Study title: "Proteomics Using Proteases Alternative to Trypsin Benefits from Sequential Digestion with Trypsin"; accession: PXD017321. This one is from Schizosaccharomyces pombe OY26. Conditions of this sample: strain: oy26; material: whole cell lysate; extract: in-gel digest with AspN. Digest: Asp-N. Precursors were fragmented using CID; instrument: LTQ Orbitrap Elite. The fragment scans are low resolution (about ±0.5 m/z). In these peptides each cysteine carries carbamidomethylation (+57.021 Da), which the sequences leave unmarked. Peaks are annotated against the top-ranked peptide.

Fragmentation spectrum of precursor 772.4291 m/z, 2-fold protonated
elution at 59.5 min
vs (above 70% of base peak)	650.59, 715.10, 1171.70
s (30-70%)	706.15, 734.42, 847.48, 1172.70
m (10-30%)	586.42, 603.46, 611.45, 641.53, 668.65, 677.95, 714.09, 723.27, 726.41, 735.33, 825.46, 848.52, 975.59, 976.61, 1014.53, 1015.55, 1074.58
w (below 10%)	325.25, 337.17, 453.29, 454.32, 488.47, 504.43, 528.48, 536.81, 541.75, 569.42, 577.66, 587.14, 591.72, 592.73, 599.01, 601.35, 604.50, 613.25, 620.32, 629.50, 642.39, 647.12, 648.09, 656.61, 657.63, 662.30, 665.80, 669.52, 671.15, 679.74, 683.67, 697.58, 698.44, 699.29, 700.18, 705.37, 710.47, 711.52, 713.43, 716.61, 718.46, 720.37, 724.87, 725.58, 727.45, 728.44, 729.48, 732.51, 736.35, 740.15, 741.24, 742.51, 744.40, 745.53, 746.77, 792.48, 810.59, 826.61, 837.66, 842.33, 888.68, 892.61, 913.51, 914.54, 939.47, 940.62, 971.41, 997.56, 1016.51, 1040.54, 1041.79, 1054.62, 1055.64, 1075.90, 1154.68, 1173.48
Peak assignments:
- b_4-NH3, 453.29
- y_4, 504.43
- y_10²⁺ or y_5-NH3, 586.42
- y_5, 603.46
- y_5 isotope, 604.50
- y_11-H2O²⁺, 641.53
- y_11²⁺, 650.59
- y_12-H2O²⁺, 706.15
- b_12²⁺, 714.09
- y_12²⁺, 715.10
- y_6, 734.42
- y_6 isotope, 735.33
- b_7-H2O, 792.48
- b_7, 810.59
- y_7, 847.48
- y_7 isotope, 848.52
- y_8, 975.59
- y_8 isotope, 976.61
- b_9, 1040.54
- y_9, 1074.58
- y_10-NH3, 1154.68
- y_10, 1171.70
- y_10 isotope, 1172.70
ID: DEKPVKLMVRTEV
Certainty: near certain, 99%
Bond coverage: 10 of 12
Protein: Eukaryotic translation initiation factor 3 subunit D (moe1, O94236)
Species: Schizosaccharomyces pombe
Measured neutral mass: 1542.844 Da